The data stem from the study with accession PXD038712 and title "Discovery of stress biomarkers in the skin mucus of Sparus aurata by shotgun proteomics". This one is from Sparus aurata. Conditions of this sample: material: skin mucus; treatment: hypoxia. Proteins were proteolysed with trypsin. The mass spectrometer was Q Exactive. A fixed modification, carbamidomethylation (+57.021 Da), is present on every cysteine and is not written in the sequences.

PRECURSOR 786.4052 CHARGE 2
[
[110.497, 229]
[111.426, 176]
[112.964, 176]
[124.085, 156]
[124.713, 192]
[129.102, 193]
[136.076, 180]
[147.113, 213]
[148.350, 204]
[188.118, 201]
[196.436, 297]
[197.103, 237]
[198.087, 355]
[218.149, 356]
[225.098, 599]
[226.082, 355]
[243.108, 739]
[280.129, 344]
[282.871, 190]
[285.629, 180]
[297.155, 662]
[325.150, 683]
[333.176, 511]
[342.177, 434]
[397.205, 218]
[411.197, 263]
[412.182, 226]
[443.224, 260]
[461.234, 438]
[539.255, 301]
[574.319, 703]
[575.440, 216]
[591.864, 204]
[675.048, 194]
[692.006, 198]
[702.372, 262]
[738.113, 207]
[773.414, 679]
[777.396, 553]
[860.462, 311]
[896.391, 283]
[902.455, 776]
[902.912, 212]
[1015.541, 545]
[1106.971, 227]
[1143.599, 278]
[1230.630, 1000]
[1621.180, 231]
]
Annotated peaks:
- 147.113: y1 +K
- 218.149: y2 +A
- 333.176: y3 +D
- 461.234: y4 +Q
- 574.319: y5 +L
- 702.372: y6 +Q
- 773.414: y7 +A
- 902.455: y8 +E
- 1015.541: y9 +L
- 1143.599: y10 +Q
- 1230.630: y11 +S
- 243.108: b2 +QN
- 342.177: b3 +V
- 129.102: y1-H2O
- 443.224: y4-H2O
- 225.098: b2-H2O
- 226.082: b2-NH3
- 325.150: b3-NH3
- 411.197: b4-H2O
- 412.182: b4-NH3
- 539.255: b5-H2O
- 777.396: precursor-H2O++
Peptide call: QNVSQLEAQLQDAK - almost certain, 99%
Chemical formula: C65H110N20O25
Mass error: +0.5 ppm
Explained intensity: 62%
Bond coverage: 12 of 13
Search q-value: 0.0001
From protein: Kinectin 1 (KTN1, A0A671USX8)
Species: Sparus aurata
Neutral mass: 1570.796 Da
Order not shown by the fragments: Q1-N2